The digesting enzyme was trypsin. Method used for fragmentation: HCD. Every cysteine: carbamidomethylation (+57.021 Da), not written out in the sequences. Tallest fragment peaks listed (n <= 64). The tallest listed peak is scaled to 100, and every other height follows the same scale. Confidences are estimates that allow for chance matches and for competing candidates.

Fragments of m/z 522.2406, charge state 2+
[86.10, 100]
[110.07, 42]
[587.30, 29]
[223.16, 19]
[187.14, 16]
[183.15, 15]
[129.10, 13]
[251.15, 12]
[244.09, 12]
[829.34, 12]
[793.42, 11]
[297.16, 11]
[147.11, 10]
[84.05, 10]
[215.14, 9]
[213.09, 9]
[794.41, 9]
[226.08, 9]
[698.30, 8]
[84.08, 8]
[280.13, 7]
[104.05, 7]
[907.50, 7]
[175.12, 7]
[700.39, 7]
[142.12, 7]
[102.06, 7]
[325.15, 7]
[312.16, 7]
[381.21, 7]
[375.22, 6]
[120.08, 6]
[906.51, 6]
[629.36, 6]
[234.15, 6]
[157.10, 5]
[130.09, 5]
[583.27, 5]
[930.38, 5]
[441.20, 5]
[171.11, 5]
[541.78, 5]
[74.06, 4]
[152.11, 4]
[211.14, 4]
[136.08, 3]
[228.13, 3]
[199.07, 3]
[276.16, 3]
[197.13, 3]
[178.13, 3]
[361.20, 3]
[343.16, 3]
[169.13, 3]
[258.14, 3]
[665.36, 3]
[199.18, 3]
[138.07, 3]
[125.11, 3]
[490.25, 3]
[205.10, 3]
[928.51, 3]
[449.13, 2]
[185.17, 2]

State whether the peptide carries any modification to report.
No modification to report.

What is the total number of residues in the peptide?
9 amino acid residues.

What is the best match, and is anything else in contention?
LTMDSDFSK - 0.99

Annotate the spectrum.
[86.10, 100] immonium L/I
[110.07, 42] unassigned
[587.30, 29] unassigned
[223.16, 19] unassigned
[187.14, 16] a2
[183.15, 15] unassigned
[129.10, 13] y1-H2O
[251.15, 12] unassigned
[244.09, 12] unassigned
[829.34, 12] y7
[793.42, 11] unassigned
[297.16, 11] unassigned
[147.11, 10] y1
[84.05, 10] unassigned
[215.14, 9] b2
[213.09, 9] unassigned
[794.41, 9] unassigned
[226.08, 9] unassigned
[698.30, 8] y6
[84.08, 8] immonium K-NH3
[280.13, 7] unassigned
[104.05, 7] immonium M
[907.50, 7] unassigned
[175.12, 7] unassigned
[700.39, 7] unassigned
[142.12, 7] unassigned
[102.06, 7] unassigned
[325.15, 7] unassigned
[312.16, 7] unassigned
[381.21, 7] y3
[375.22, 6] unassigned
[120.08, 6] immonium F
[906.51, 6] unassigned
[629.36, 6] unassigned
[234.15, 6] y2
[157.10, 5] unassigned
[130.09, 5] y1-NH3
[583.27, 5] y5
[930.38, 5] y8
[441.20, 5] unassigned
[171.11, 5] unassigned
[541.78, 5] unassigned
[74.06, 4] immonium T
[152.11, 4] unassigned
[211.14, 4] unassigned
[136.08, 3] unassigned
[228.13, 3] unassigned
[199.07, 3] unassigned
[276.16, 3] unassigned
[197.13, 3] b2-H2O
[178.13, 3] unassigned
[361.20, 3] unassigned
[343.16, 3] unassigned
[169.13, 3] unassigned
[258.14, 3] unassigned
[665.36, 3] unassigned
[199.18, 3] unassigned
[138.07, 3] unassigned
[125.11, 3] unassigned
[490.25, 3] unassigned
[205.10, 3] unassigned
[928.51, 3] unassigned
[449.13, 2] int. MDSD
[185.17, 2] unassigned
Likely co-fragmented peptide: ENVLPDVEK (2+), giving b2 244.09, y2 276.16, b3 343.16, y3 375.22, y4 490.25, y5 587.30, y6 700.39